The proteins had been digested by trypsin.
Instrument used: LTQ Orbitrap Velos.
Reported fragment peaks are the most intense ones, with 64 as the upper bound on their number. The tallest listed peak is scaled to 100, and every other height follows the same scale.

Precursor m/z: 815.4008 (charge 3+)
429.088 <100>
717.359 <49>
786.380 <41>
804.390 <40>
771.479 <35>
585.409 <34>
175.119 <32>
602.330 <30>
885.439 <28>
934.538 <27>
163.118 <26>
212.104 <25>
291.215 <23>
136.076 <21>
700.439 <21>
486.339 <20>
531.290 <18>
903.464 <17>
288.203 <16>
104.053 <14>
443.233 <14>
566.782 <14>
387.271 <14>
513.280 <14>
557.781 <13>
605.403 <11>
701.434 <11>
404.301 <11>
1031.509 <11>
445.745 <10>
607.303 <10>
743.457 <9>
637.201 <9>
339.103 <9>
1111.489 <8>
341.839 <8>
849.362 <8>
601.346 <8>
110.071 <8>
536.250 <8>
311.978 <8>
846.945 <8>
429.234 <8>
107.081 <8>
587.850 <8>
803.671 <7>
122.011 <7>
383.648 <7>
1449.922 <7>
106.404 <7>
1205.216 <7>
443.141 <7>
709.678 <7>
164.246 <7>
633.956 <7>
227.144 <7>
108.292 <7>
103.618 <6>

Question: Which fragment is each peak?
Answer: 175.119 [y1 +R], 288.203 [y2 +L], 387.271 [y3 +V], 486.339 [y4 +V], 585.409 [y5 +V], 700.439 [y6 +D], 771.479 [y7 +A], 934.538 [y8 +Y], 531.290 [b4], 602.330 [b5 +A], 717.359 [b6 +D], 804.390 [b7 +S], 903.464 [b8 +V], 1031.509 [b9 +Q], 513.280 [b4-H2O], 786.380 [b7-H2O], 885.439 [b8-H2O], 104.053 [immonium M], 136.076 [immonium Y]

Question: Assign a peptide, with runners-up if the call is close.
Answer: [iTRAQ4plex]-GESLADSVQTMSC[Carbamidomethyl]YADVVVLR - 99%

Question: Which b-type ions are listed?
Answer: b4, b5, b6, b7, b8 and b9.

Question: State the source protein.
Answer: Multifunctional protein CAD (CAD, P27708), residues 2004 to 2024.